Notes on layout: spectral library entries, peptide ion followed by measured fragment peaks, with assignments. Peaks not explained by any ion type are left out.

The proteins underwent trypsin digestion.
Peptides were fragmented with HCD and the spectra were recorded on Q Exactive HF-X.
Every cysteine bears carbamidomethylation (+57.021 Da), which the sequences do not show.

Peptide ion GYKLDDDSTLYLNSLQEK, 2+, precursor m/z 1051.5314
129.10 999 y(1)-H2O
130.09 34 y(1)-NH3
136.08 49 imm. Y
147.12 60 y(1)
193.10 66 a(2)
221.10 29 b(2)
258.11 33 int(QE)
258.15 75 y(2)-H2O
276.16 125 y(2)
331.18 38 b(3)-H2O
349.19 110 b(3)
357.22 31 int(KLD)
386.21 79 y(3)-H2O
387.19 92 y(3)-NH3
404.22 135 y(3)
434.28 29 a(4)
444.27 142 b(4)-H2O
462.28 345 b(4)
517.31 95 y(4)
577.31 167 b(5)
604.34 190 y(5)
674.32 30 b(6)-H2O
692.33 156 b(6)
701.36 34 y(6)-NH3
718.38 253 y(6)
807.36 128 b(7)
831.47 243 y(7)
894.39 46 b(8)
941.49 240 y(16)++
994.53 321 y(8)
1042.52 123 p-H2O++
1043.02 177 p-NH3++
1090.53 33 b(10)-H2O
1107.62 133 y(9)
1108.54 121 b(10)
1208.67 96 y(10)
1271.60 94 b(11)
1295.70 180 y(11)
1384.69 84 b(12)
1410.73 140 y(12)
1498.72 28 b(13)
1525.75 121 y(13)
1640.78 248 y(14)
1698.83 27 b(15)
1753.88 143 y(15)
Confidence: very strong